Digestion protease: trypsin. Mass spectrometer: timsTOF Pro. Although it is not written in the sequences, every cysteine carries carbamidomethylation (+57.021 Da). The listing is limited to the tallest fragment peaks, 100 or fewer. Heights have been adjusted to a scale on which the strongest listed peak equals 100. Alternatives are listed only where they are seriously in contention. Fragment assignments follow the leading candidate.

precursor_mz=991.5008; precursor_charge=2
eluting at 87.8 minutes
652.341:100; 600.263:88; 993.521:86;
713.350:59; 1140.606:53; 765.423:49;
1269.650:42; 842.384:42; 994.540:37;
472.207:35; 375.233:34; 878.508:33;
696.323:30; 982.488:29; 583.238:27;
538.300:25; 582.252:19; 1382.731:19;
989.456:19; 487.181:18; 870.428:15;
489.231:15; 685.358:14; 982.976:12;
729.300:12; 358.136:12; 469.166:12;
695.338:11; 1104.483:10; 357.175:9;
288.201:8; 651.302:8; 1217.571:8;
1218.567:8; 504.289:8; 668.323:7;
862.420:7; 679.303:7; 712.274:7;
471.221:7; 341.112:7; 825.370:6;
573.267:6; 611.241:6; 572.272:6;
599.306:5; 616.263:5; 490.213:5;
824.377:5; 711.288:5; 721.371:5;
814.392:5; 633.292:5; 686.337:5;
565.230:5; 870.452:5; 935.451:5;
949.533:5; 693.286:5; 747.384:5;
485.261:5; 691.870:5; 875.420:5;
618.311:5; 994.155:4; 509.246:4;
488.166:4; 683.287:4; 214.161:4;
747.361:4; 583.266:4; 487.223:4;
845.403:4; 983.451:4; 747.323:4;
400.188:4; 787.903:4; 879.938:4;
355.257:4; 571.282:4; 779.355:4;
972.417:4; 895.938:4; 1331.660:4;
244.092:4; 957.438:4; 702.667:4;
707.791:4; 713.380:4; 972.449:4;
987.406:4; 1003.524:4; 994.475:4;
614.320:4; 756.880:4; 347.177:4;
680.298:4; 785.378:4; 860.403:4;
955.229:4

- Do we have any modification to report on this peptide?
  No modifications to list.

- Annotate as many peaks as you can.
  - y2 +LR, 288.201
- y3 +S, 375.233
- y4 +Y, 538.300
- y5 +N, 652.341
- y6 +L, 765.423
- y7 +L, 878.508
- y8 +D, 993.521
- y9 +F, 1140.606
- y10 +E, 1269.650
- y11 +L, 1382.731
- y11(2+), 691.870
- y14(2+) +NDQ, 870.428
- b3 +IEN, 357.175
- b4 +D, 472.207
- b5 +Q, 600.263
- b6 +L, 713.350
- b7 +E, 842.384
- b8 +F, 989.456
- b9 +D, 1104.483
- b10 +L, 1217.571
- y12-NH3(2+), 747.384
- b5-H2O, 582.252
- b5-NH3, 583.238
- b6-H2O, 695.338
- b6-NH3, 696.323
- b7-H2O, 824.377
- b7-NH3, 825.370
- b8-NH3, 972.417
- a7, 814.392
- prec-H2O(2+), 982.488
- prec-NH3(2+), 982.976
- int. EN, 244.092
- int. NDQ, 358.136
- int. NDQL, 471.221
- int. ENDQ, 487.181
- b10+i, 1218.567

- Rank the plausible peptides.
  IENDQLEFDLLNYSLR, almost certain, 99%

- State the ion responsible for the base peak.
  The m/z 652.341 peak is y5, meaning the last 5 residues (NYSLR), charge 1+.

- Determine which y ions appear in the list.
  y2, y3, y4, y5, y6, y7, y8, y9, y10, y11 and y14.

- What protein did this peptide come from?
  WASH complex subunit 7 (XAT740_LOCUS29918, A0A815F5W1, Adineta ricciae), residues 1114 to 1129 (other genes whose proteins hold it: 7).